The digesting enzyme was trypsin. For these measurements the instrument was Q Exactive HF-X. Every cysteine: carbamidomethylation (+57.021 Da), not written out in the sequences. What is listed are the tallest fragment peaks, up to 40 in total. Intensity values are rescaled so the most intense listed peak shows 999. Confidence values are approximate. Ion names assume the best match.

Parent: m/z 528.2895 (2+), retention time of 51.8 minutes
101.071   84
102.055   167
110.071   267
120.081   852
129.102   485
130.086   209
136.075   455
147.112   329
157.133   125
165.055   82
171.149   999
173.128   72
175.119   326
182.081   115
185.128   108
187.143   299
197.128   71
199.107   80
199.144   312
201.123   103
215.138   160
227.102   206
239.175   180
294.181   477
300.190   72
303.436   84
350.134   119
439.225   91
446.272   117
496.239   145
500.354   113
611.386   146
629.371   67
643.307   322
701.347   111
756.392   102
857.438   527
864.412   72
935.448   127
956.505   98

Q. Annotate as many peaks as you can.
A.
147.112: y1
294.181: y2
496.239: y4
643.307: y5
756.392: y6
857.438: y7
956.505: y8
199.144: b2
300.190: b3
129.102: y1-H2O
130.086: y1-NH3
629.371: b6-H2O
171.149: a2
173.128: int(VT-CO)
187.143: int(TL-CO)
197.128: int(TL-H2O)
201.123: int(VT)
215.138: int(TL)
350.134: int(FSD)
120.081: imm(F)

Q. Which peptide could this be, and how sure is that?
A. {"VVTLFSDFK": 0.99}

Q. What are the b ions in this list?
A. b2 and b3.